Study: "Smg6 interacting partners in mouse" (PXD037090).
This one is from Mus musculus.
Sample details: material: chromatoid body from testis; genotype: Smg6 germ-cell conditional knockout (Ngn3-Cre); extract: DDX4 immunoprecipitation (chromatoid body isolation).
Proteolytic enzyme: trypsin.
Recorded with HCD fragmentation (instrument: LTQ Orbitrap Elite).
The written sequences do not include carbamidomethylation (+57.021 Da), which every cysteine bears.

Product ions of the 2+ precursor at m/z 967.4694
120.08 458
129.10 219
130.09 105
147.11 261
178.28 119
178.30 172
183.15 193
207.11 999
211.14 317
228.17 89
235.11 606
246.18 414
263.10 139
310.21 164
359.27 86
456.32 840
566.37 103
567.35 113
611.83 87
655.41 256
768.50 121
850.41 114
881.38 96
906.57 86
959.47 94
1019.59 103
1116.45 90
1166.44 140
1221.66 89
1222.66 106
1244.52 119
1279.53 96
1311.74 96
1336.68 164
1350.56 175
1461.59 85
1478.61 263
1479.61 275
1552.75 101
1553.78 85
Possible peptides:
- SFFDTDSDNHLAQPLVK (99%)
Mods: none
Formula: C86H128N22O29
Monoisotopic mass: 1932.9218 Da
Mass error: +1.3 ppm
Matched intensity: 86%
Bonds covered: 12 of 16
Source protein: ATP-dependent RNA helicase DDX4 (Ddx4, Q61496)
Observed mass: 1932.924 Da
Peptide ends: one end was not made by the enzyme
Fragment ions:
- imm F, 120.08
- y1-H2O, 129.10
- y1-NH3, 130.09
- y1, 147.11
- internal PL-CO, 183.15
- a2, 207.11
- internal PL, 211.14
- y2-H2O, 228.17
- b2, 235.11
- y2, 246.18
- internal FD, 263.10
- internal PLV, 310.21
- y3, 359.27
- y4, 456.32
- y5-NH3, 567.35
- y6, 655.41
- y7, 768.50
- y15++, 850.41
- y9, 1019.59
- b10, 1166.44
- y11, 1221.66
- y11 isotope, 1222.66
- b11, 1279.53
- y12, 1336.68
- b12, 1350.56
- b13-NH3, 1461.59
- b13, 1478.61
- b13 isotope, 1479.61
- y14, 1552.75